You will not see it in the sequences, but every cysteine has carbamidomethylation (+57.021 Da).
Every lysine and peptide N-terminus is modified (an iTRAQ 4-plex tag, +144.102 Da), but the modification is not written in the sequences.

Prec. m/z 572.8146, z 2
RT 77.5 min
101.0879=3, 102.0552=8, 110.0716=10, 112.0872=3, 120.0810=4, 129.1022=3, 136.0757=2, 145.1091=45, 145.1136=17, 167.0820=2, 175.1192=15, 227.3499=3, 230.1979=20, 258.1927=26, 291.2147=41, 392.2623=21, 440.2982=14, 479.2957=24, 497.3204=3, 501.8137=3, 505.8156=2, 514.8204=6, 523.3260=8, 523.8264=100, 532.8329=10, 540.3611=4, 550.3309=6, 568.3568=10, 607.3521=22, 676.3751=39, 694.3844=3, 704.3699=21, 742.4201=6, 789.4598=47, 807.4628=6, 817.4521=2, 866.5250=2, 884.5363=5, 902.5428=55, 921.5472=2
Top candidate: LLS(ph)GASTK, 0.99
Modified residues: phosphorylation on S3
Molecular formula: C41[13C]6H86N11[15N]2O17P
Precursor error: +0.2 ppm
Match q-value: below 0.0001
Species: Mus musculus
Explained peaks: 145.11 [tag ion] | 230.20 [a1] | 258.19 [b1] | 291.21 [y1] | 392.26 [y2] | 440.30 [b3-H3PO4] | 479.30 [y3] | 497.32 [b4-H3PO4] | 523.83 [precursor-H3PO4++] | 550.33 [y4] | 568.36 [b5-H3PO4] | 607.35 [y5] | 676.38 [y6-H3PO4] | 789.46 [y7-H3PO4]

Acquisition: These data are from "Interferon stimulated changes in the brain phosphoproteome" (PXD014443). Taxonomy: Mus musculus. Recorded for this sample: material: primary astrocytes; extract: singly phosphorylated peptides; fraction: 2. The digestion used trypsin. Instrument | Q Exactive.